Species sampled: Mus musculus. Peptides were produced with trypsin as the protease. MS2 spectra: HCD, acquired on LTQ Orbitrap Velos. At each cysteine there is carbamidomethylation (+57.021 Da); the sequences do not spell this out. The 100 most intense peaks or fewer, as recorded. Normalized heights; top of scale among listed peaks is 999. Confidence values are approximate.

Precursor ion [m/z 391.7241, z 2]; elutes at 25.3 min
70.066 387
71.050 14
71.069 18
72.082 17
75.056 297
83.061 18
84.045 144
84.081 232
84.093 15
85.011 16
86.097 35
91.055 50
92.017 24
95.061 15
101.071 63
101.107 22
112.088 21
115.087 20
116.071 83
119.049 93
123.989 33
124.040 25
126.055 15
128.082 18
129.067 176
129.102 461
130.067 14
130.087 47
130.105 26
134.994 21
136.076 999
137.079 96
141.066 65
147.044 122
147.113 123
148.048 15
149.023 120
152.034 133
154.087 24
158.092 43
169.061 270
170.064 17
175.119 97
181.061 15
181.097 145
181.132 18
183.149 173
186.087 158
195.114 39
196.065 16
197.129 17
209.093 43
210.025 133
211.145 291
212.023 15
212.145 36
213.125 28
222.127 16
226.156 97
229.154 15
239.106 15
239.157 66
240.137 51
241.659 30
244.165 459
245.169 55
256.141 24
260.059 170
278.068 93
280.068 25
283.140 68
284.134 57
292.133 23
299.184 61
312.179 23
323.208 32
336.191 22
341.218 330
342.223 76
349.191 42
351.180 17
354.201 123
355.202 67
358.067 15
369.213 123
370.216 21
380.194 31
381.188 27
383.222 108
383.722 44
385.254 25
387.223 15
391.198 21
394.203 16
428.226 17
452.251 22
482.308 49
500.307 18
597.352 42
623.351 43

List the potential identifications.
#1 GQPLE(+14.02)PK | 90%

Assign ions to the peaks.
129.10 y1-H2O, 244.17 y2, 70.07 Imm-P, 169.06 b2-NH3, 84.08 Imm-K-NH3, 186.09 b2, 84.05 Imm-Q-NH3, 147.11 y1, 354.20 internal PLE(+14.02), 369.21 y3-H2O, 226.16 y2-H2O, 283.14 b3, 101.07 Imm-Q, 299.18 y5++, 245.17 y2 isotope, 130.09 y1-NH3, 158.09 a2, 86.10 Imm-L/I, 130.11 y1-H2O isotope, 336.19 internal PLE(+14.02)-H2O, 101.11 Imm-K, 370.22 y3-H2O isotope, 71.07 Imm-P isotope, 500.31 y4, 170.06 b2-NH3 isotope, 387.22 y3

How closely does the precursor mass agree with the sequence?
+0.3 ppm, based on a calculated m/z of 391.7240.